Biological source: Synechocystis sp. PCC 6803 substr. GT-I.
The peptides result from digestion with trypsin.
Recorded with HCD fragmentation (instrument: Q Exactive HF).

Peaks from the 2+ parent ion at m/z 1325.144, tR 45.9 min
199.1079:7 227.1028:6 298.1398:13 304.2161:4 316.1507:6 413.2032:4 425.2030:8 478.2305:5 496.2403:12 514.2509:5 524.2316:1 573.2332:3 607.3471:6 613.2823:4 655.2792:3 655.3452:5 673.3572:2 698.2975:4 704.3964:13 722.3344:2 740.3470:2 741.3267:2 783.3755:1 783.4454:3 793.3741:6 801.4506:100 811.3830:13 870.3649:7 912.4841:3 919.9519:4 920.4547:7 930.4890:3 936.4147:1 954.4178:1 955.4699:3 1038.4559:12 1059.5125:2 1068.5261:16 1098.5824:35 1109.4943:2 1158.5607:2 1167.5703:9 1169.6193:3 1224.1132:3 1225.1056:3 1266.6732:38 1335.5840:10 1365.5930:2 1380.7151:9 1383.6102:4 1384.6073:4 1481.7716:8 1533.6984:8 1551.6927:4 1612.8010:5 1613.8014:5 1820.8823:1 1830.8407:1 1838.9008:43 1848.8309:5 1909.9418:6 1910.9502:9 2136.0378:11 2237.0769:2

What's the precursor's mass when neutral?
Multiplying (m/z − 1.00728) by 2 gives a neutral mass of 2648.273 Da.

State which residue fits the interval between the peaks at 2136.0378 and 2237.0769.
The peaks are 101.0391 apart, matching threonine (T) with residue mass 101.0477.

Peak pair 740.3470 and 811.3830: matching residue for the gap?
With a residue mass of 71.0371, alanine (A) matches the gap of 71.0360.

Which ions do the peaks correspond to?
m/z 607.3471: y(5)
m/z 704.3964: y(6) +P
m/z 801.4506: y(7) +P
m/z 930.4890: y(8) +E
m/z 1098.5824: y(10) +PA
m/z 1169.6193: y(11) +A
m/z 1266.6732: y(12) +P
m/z 1380.7151: y(13) +N
m/z 1481.7716: y(14) +T
m/z 1612.8010: y(15) +M
m/z 1838.9008: y(17) +PE
m/z 919.9519: y(17)^2+
m/z 1909.9418: y(18) +A
m/z 955.4699: y(18)^2+
m/z 2136.0378: y(20) +PE
m/z 1068.5261: y(20)^2+
m/z 2237.0769: y(21) +T
m/z 1167.5703: y(22)^2+ +P
m/z 1224.1132: y(23)^2+ +L
m/z 316.1507: b(3) +SDL
m/z 413.2032: b(4) +P
m/z 514.2509: b(5) +T
m/z 740.3470: b(7) +PE
m/z 811.3830: b(8) +A
m/z 1383.6102: b(13)
m/z 1551.6927: b(15) +PA
m/z 1848.8309: b(18) +PAE
m/z 783.4454: y(7)-H2O
m/z 912.4841: y(8)-H2O
m/z 1820.8823: y(17)-H2O
m/z 1059.5125: y(20)-H2O^2+
m/z 1158.5607: y(22)-H2O^2+
m/z 298.1398: b(3)-H2O
m/z 496.2403: b(5)-H2O
m/z 722.3344: b(7)-H2O
m/z 793.3741: b(8)-H2O
m/z 1365.5930: b(13)-H2O
m/z 1533.6984: b(15)-H2O
m/z 199.1079: int. PT
m/z 227.1028: int. PE
m/z 425.2030: int. PTPE
m/z 524.2316: int. PEAPE
m/z 573.2332: int. PEMTN
m/z 655.2792: int. PEAPEM
m/z 655.3452: int. PPPTYV
m/z 920.4547: y(17)^2+ 13C
m/z 1384.6073: b(13) 13C
m/z 1613.8014: y(15) 13C
m/z 1910.9502: y(18) 13C

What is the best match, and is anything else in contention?
SDLPTPEAPEMTNPAPAEPPPTYVK 99%